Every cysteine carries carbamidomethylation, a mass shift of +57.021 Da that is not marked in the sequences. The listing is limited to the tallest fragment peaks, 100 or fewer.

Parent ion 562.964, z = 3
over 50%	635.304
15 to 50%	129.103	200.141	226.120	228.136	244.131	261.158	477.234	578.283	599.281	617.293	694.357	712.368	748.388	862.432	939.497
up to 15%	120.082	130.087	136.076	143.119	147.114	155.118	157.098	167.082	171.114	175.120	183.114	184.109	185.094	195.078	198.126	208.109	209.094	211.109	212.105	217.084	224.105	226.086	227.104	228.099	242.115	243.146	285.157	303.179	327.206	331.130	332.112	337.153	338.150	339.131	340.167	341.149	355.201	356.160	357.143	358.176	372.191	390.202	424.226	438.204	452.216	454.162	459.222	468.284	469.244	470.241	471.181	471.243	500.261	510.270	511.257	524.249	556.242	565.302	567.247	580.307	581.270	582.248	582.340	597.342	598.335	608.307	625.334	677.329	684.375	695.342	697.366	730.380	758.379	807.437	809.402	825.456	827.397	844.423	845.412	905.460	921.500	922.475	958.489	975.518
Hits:
* DKNPSGIINLGTSENK | confident
Elemental formula: C70H119N21O27
Protein match: 1-aminocyclopropane-1-carboxylate synthase-like protein 1 (ACCS, Q96QU6)
Species: Homo sapiens
Observed mass: 1685.870 Da
Assignments:
- 129.103: y1-H2O
- 130.087: y1-NH3
- 143.119: GI-CO internal
- 147.114: y1
- 157.098: PS-CO internal
- 167.082: PS-H2O internal
- 171.114: GI internal
- 184.109: NP-CO internal
- 185.094: PS internal
- 200.141: IN-CO internal
- 212.105: NP internal
- 217.084: SE internal
- 224.105: PSG-H2O internal
- 226.120: b2-H2O
- 227.104: b2-NH3
- 228.136: IN internal
- 242.115: PSG internal
- 243.146: y2-H2O
- 244.131: b2
- 261.158: y2
- 285.157: NLG internal
- 331.130: SEN internal
- 340.167: b3-H2O
- 341.149: b3-NH3
- 355.201: PSGI internal
- 356.160: NPSG internal
- 358.176: b3
- 372.191: y3-H2O
- 390.202: y3
- 438.204: b4-NH3
- 459.222: y4-H2O
- 468.284: PSGII internal
- 477.234: y4
- 524.249: b5-H2O
- 578.283: y5
- 581.270: b6-H2O
- 599.281: b6
- 617.293: y6-H2O
- 635.304: y6
- 684.375: a7
- 694.357: b7-H2O
- 695.342: b7-NH3
- 712.368: b7
- 730.380: y7-H2O
- 748.388: y7
- 807.437: b8-H2O
- 825.456: b8
- 844.423: y8-H2O
- 845.412: y8-NH3
- 862.432: y8
- 922.475: b9-NH3
- 939.497: b9
- 958.489: y9-NH3
- 975.518: y9

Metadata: The sample derives from Homo sapiens. The technique used to fragment the peptides was HCD.